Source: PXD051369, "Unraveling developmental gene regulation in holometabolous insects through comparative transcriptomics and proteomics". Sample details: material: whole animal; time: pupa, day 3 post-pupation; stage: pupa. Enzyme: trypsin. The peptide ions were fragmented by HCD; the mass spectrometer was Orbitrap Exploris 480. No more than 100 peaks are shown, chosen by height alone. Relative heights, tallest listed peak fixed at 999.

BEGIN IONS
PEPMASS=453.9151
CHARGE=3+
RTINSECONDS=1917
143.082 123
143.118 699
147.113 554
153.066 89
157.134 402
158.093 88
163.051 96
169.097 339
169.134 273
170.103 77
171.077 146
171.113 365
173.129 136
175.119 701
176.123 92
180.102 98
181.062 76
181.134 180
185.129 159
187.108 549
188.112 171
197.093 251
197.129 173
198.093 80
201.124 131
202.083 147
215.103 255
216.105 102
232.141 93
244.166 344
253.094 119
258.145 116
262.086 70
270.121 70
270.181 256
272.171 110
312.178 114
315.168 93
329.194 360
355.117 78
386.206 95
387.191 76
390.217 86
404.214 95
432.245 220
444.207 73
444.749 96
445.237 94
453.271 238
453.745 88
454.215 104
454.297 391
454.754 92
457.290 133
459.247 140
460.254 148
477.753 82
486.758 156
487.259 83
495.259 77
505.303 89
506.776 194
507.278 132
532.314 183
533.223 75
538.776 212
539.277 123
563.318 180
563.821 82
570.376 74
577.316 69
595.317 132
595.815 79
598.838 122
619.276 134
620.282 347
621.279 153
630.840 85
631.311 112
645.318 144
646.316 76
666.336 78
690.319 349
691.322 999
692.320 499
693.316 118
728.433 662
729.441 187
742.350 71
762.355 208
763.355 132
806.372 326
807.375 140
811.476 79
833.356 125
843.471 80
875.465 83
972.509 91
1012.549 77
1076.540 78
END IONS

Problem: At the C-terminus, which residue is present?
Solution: The residue is lysine (K).

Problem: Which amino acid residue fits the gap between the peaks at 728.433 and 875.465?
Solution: The gap equals 147.032 and corresponds to methionine (M) with oxidation, which has a residue mass of 147.035.

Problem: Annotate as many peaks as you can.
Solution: 147.113: y1 | 404.214: y3 | 532.314: y4 | 728.433: y6 | 875.465: y7 | 495.259: y8 2+ | 1076.540: y9 | 538.776: y9 2+ | 595.317: y10 2+ | 630.840: y11 2+ | 171.113: b2 | 258.145: y2-H2O | 386.206: y3-H2O | 387.191: y3-NH3 | 1012.549: y9-CH4SO | 506.776: y9-CH4SO 2+ | 563.318: y10-CH4SO 2+ | 598.838: y11-CH4SO 2+ | 143.118: a2 | 315.168: internal LSN | 507.278: y9-CH4SO 2+ isotope | 539.277: y9 2+ isotope | 563.821: y10-CH4SO 2+ isotope | 595.815: y10 2+ isotope | 729.441: y6 isotope

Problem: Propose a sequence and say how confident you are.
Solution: VALSNM[Oxidation]PVKQEK
Confidence in the match: high, 99%

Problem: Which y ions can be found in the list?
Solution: y1, y3, y4, y6, y7, y8, y9, y10 and y11.